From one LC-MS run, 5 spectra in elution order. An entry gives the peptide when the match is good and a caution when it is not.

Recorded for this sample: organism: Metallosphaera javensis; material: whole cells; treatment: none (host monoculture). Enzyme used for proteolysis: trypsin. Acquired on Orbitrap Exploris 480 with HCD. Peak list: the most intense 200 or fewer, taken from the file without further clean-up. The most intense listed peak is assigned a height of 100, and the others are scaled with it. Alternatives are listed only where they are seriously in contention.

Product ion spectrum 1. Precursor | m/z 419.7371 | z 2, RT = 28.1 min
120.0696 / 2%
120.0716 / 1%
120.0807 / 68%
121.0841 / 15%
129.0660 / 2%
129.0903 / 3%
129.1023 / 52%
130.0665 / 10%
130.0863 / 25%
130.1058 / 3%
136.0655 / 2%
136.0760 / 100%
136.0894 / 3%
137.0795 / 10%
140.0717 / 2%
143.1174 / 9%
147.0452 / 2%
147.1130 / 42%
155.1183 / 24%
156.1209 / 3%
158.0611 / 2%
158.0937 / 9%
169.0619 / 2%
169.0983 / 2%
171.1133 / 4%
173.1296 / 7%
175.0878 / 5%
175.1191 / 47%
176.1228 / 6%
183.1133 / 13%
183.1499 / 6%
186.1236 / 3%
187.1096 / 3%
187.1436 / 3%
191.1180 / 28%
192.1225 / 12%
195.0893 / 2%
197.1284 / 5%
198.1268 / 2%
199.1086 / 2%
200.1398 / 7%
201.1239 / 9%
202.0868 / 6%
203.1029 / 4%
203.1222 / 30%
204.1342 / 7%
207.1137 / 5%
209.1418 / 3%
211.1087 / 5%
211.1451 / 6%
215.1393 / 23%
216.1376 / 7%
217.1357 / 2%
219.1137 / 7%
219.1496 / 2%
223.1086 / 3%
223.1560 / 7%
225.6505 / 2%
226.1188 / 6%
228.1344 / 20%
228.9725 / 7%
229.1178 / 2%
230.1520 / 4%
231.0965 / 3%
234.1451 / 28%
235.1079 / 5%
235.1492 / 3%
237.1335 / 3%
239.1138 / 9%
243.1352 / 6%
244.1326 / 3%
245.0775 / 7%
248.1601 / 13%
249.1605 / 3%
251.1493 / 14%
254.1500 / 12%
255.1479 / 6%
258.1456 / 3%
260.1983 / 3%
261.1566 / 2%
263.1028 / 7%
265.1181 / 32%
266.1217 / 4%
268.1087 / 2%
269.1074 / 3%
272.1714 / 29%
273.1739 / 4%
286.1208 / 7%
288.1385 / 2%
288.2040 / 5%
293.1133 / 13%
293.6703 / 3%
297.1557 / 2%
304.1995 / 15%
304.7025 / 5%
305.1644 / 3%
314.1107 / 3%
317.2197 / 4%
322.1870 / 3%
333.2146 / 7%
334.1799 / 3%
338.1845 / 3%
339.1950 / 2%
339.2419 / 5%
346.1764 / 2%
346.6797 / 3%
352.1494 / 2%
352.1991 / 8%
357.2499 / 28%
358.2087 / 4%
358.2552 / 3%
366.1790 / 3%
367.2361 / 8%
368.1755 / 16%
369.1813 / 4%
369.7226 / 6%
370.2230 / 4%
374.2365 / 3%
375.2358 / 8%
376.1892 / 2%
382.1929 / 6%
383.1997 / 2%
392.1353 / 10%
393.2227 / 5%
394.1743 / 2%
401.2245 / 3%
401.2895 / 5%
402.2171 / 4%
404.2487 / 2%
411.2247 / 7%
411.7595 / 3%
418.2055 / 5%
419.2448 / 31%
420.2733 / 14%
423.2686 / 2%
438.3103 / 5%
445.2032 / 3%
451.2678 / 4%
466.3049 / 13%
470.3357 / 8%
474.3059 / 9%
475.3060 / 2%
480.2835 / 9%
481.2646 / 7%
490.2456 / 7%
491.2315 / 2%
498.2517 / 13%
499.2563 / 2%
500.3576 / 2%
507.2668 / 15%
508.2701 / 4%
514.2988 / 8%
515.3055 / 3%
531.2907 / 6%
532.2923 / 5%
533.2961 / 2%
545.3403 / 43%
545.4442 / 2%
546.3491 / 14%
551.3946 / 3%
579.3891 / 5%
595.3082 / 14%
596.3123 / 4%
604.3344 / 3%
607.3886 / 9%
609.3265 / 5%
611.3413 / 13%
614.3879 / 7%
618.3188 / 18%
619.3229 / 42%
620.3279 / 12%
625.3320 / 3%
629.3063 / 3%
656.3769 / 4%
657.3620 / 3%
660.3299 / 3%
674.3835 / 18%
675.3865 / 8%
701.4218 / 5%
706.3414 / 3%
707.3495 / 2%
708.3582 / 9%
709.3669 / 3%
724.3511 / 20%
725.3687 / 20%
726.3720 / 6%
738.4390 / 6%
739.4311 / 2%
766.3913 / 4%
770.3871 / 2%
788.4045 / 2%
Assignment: LNISYTK (prob. 95%)
Monoisotopic mass: 837.4596 Da | Precursor error: +0.0 ppm | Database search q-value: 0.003 | Stretches of unproven order: L1-N2
Ion assignments:
129.1023 → y1-H2O
130.0863 → y1-NH3
130.1058 → y1-H2O iso1
136.0760 → Imm-Y
137.0795 → Imm-Y iso1
147.1130 → y1
200.1398 → a2
211.1087 → b2-NH3
228.1344 → b2
230.1520 → y2-H2O
248.1601 → y2
352.1494 → internal SYT
411.2247 → y3
498.2517 → y4
499.2563 → y4 iso1
611.3413 → y5
708.3582 → y6-NH3
709.3669 → y6-NH3 iso1

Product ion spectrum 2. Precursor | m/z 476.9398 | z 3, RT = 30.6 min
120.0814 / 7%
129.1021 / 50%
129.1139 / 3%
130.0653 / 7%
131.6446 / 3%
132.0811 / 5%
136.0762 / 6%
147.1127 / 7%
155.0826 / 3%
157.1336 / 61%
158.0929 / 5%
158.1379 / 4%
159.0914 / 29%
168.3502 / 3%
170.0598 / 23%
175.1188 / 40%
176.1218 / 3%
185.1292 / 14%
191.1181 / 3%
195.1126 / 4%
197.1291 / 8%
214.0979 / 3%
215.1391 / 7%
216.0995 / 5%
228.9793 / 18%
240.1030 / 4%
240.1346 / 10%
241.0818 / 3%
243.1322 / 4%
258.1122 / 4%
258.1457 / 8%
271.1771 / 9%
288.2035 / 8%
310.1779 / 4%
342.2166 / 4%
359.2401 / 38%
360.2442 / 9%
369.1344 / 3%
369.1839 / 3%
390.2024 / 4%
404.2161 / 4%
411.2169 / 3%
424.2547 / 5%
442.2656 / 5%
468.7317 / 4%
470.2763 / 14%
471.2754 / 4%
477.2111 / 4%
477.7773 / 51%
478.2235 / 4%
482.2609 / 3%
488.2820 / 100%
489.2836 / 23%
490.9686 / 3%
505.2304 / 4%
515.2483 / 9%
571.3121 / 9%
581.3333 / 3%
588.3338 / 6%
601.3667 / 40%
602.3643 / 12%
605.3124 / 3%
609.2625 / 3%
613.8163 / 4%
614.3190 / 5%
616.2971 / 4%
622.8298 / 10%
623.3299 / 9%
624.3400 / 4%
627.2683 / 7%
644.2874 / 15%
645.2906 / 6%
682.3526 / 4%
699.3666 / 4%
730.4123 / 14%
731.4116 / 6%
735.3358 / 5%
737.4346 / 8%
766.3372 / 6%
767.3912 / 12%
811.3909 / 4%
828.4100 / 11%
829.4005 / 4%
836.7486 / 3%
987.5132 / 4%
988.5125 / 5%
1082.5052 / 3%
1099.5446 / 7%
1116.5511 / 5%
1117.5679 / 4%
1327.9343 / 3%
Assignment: AIKEEKEIEAIR (prob. 99%)
Monoisotopic mass: 1427.7984 Da | Precursor error: -0.6 ppm | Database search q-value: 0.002 | Stretches of unproven order: A1-I2, K3-E4
Ion assignments:
129.1139 → Imm-R
157.1336 → a2
158.0929 → y1-NH3
158.1379 → a2 iso1
175.1188 → y1
176.1218 → y1 iso1
185.1292 → b2
215.1391 → internal EI-CO
240.1346 → internal KE-H2O
243.1322 → internal EI
258.1457 → internal KE
271.1771 → y2-NH3
288.2035 → y2
342.2166 → y3-NH3
359.2401 → y3
360.2442 → y3 iso1
424.2547 → b4-H2O
442.2656 → b4
470.2763 → y4-H2O
471.2754 → y4-H2O iso1
488.2820 → y4
489.2836 → y4 iso1
571.3121 → b5
601.3667 → y5
602.3643 → y5 iso1
730.4123 → y6
731.4116 → y6 iso1

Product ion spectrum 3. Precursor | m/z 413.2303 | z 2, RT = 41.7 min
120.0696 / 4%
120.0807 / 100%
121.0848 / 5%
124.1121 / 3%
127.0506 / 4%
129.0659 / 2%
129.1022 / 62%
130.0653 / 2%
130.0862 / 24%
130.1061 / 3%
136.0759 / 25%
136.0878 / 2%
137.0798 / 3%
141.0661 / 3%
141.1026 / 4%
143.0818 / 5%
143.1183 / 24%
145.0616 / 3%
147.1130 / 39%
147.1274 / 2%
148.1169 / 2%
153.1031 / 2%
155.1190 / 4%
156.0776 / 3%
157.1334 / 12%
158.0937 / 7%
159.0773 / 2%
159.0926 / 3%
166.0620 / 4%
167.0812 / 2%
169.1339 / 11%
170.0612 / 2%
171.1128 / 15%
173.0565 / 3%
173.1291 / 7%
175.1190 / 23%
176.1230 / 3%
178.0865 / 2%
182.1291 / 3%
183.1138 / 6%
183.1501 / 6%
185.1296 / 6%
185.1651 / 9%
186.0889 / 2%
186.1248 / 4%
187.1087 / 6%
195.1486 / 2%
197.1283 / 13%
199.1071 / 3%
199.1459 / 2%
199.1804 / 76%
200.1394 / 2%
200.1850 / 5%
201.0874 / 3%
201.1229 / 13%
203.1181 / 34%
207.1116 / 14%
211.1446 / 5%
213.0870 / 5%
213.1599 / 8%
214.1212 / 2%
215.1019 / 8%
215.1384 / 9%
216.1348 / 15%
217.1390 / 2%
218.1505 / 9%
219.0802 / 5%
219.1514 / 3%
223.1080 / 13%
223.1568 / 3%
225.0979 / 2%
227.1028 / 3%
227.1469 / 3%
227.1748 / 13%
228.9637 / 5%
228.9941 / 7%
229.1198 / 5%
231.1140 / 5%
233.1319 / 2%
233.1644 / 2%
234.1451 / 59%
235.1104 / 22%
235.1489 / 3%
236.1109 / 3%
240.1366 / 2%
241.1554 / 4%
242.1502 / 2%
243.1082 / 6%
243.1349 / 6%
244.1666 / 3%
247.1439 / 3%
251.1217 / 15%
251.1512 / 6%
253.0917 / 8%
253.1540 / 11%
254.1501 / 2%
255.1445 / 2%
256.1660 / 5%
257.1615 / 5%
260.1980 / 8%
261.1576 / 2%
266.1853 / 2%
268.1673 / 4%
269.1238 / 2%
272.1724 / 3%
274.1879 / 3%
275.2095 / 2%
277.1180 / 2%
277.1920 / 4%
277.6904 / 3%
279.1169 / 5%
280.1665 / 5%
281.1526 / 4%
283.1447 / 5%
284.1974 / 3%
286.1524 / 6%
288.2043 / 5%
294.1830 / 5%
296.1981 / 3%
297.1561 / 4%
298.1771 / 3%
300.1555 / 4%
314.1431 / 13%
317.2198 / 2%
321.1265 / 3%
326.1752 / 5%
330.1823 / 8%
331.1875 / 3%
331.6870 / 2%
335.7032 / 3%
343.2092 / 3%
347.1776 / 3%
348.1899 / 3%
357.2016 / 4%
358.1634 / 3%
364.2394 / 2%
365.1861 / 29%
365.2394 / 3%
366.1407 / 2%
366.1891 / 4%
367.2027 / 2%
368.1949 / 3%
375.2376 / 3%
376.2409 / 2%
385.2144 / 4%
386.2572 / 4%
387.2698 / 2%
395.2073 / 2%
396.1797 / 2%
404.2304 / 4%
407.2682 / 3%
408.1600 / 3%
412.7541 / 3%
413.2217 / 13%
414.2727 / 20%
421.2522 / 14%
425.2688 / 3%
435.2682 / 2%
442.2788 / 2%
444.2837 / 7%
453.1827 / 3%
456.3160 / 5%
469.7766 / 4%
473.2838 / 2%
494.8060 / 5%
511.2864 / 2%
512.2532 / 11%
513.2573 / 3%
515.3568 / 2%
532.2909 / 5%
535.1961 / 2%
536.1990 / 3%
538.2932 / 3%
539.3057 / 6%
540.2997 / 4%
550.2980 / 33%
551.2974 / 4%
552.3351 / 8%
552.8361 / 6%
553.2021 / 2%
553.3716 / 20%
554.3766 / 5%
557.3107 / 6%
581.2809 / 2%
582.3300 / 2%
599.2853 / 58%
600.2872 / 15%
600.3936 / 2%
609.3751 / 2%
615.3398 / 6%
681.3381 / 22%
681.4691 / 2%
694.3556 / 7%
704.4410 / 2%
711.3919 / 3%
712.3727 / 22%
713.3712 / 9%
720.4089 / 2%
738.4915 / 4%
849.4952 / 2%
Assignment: LLSFMSK (prob. 95%)
Monoisotopic mass: 824.4466 Da | Precursor error: -0.7 ppm | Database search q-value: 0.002 | Stretches of unproven order: none
Ion assignments:
120.0807 → Imm-F
121.0848 → Imm-F iso1
129.1022 → y1-H2O
130.0862 → y1-NH3
130.1061 → y1-H2O iso1
147.1130 → y1
148.1169 → y1 iso1
199.1804 → a2
200.1850 → a2 iso1
216.1348 → y2-H2O
217.1390 → y2-H2O iso1
227.1748 → b2
234.1451 → y2
235.1489 → y2 iso1
296.1981 → b3-H2O
330.1823 → internal LSF-H2O
331.1875 → internal LSF-H2O iso1
347.1776 → y3-H2O
348.1899 → internal LSF
365.1861 → y3
366.1891 → y3 iso1
404.2304 → prec-H2O 2+
453.1827 → internal SFMS
512.2532 → y4
513.2573 → y4 iso1
581.2809 → y5-H2O
599.2853 → y5
600.2872 → y5 iso1
694.3556 → y6-H2O
712.3727 → y6
713.3712 → y6 iso1

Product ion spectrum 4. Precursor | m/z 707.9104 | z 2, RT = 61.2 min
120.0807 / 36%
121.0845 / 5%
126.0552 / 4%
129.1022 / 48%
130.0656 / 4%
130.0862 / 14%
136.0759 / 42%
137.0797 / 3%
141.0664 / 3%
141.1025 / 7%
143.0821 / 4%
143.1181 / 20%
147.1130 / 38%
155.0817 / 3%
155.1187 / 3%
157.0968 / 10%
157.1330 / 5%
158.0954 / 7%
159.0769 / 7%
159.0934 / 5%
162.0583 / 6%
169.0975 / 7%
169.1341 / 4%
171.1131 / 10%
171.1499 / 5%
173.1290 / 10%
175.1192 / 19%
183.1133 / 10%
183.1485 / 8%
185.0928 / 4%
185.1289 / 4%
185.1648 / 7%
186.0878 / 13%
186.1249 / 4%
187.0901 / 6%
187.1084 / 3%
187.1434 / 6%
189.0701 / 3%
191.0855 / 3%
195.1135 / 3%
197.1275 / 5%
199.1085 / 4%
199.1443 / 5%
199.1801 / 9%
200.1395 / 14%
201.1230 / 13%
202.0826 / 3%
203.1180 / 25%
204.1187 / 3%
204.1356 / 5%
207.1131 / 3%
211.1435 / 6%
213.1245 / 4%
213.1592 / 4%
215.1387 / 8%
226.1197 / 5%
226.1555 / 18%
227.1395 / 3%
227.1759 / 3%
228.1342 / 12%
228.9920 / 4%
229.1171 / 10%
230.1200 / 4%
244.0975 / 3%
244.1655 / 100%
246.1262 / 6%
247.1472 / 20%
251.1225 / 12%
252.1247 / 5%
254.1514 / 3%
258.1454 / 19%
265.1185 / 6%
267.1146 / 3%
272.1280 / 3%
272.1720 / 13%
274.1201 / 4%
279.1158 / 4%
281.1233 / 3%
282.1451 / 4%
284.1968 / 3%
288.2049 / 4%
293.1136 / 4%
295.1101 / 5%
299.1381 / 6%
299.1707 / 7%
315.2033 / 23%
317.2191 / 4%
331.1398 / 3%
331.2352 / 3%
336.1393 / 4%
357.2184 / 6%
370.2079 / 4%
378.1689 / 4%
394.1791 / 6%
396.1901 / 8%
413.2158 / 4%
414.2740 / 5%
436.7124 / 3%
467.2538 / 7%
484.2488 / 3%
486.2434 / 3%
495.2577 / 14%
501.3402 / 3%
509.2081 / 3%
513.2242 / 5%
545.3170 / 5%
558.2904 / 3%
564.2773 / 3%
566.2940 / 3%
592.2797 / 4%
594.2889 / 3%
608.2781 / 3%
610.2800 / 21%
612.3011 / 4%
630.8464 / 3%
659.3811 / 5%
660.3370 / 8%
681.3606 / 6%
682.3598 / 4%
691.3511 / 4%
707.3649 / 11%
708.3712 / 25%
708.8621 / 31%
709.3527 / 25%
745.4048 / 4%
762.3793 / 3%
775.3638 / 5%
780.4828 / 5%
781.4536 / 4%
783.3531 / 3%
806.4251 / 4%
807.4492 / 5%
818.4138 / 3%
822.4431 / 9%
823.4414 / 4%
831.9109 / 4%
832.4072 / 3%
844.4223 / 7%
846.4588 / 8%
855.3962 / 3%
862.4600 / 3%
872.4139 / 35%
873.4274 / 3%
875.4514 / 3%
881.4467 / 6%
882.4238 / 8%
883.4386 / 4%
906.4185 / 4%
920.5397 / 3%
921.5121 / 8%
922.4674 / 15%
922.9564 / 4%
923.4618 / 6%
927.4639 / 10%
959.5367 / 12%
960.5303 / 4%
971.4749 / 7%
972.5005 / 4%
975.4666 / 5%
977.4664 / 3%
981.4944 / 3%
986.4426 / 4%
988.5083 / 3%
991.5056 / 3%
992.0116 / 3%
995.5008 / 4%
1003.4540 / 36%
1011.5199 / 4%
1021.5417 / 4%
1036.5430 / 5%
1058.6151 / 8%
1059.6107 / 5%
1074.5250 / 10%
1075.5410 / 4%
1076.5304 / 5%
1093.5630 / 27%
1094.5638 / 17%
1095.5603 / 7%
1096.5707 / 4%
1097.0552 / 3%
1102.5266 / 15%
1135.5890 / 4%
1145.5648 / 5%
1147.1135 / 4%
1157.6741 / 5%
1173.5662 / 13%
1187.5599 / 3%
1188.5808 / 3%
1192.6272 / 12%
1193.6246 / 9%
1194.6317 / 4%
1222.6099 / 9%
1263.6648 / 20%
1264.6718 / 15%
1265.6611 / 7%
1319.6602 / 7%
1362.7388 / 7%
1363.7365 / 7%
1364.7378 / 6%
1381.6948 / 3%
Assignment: TGVVVLTEDGLALK (prob. 85%)
Monoisotopic mass: 1413.8079 Da | Precursor error: -1.2 ppm | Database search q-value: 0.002 | Stretches of unproven order: T1-G2, E8-D9, G10-L11, A12-L13
Ion assignments:
129.1022 → y1-H2O
130.0862 → y1-NH3
141.0664 → b2-H2O
147.1130 → y1
159.0769 → b2
258.1454 → b3
331.2352 → y3
357.2184 → b4
501.3402 → y5
745.4048 → y7
781.4536 → b8-H2O
846.4588 → y8
959.5367 → y9
1058.6151 → y10
1059.6107 → y10 iso1
1157.6741 → y11

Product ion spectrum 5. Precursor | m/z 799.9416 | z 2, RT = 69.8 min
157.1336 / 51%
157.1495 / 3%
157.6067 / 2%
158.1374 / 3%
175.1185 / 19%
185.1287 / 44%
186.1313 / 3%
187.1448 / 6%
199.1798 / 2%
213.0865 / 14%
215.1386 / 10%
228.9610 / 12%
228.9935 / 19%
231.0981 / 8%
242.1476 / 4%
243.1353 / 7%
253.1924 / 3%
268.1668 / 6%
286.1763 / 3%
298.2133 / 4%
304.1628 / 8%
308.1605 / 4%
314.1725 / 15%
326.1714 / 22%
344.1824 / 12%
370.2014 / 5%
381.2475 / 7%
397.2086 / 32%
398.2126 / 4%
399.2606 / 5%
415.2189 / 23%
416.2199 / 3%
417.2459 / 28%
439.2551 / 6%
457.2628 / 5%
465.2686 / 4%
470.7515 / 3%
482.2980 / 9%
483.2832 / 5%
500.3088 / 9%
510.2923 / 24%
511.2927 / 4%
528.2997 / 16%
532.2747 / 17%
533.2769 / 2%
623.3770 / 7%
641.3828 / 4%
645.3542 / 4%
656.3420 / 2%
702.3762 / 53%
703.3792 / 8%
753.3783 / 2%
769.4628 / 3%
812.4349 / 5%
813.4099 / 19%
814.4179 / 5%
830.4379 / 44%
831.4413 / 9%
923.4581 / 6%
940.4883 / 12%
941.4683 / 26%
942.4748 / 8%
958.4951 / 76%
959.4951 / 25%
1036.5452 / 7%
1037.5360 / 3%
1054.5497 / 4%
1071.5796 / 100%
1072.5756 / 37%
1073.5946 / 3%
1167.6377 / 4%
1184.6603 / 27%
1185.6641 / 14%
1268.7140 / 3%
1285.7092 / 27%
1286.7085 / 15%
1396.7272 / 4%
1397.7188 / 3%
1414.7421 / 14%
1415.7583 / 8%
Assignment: none found